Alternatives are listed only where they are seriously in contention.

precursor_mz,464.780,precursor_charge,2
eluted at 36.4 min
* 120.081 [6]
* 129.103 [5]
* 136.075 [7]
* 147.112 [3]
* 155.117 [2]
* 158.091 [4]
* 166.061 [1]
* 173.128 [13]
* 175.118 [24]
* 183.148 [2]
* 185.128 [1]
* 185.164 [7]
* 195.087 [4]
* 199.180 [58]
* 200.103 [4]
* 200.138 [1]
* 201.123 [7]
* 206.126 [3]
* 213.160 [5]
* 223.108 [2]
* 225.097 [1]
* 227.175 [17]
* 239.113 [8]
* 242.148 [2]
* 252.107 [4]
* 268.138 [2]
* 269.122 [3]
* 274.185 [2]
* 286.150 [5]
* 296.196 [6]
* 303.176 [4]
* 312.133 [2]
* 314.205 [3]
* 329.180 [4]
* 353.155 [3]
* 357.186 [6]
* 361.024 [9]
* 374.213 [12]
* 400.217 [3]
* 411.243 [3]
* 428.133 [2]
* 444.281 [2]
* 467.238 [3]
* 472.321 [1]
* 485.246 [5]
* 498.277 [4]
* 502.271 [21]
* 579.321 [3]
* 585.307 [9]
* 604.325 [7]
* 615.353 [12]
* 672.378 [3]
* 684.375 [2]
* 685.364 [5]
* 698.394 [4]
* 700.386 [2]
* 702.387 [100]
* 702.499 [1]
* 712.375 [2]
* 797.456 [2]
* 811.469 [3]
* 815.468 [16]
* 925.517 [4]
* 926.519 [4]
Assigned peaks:
158.09 → y1-NH3
173.13 → int. LS-CO
175.12 → y1
199.18 → a2
200.10 → int. QA
201.12 → int. LS
227.18 → b2
242.15 → int. LQ
286.15 → y2-NH3
296.20 → b3-H2O
303.18 → y2
314.21 → b3
329.18 → int. SLQ
357.19 → y3-NH3
374.21 → y3
400.22 → int. SLQA
485.25 → y4-NH3
502.27 → y4
615.35 → y5
684.38 → y6-H2O
685.36 → y6-NH3
702.39 → y6
797.46 → y7-H2O
815.47 → y7
Rank 1: LLSLQAQR
Confidence in the match: 0.99
Lower-ranked matches: none in contention
Modified residues: none
Elemental formula: C40H73N13O12
Bonds covered: 7 of 7
Protein match: Transcription initiation factor TFIID subunit 4B (Taf4b, G5E8Z2)
Position in protein: 576-583
Species: Mus musculus
Order taken from the database: none
Looks chimeric with: LLTHNLLSSHVR/3 at m/z 463.93, with y2 274.19, y3 411.24, y4 498.28, b5 579.32, y5 585.31, y6 698.39, y8 925.52

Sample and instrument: Source species: Mus musculus. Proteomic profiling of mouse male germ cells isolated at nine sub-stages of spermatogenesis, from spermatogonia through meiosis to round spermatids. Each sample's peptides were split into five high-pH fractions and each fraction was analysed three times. Digestion enzyme: trypsin. For these measurements the instrument was Q Exactive HF and fragmentation was done by HCD.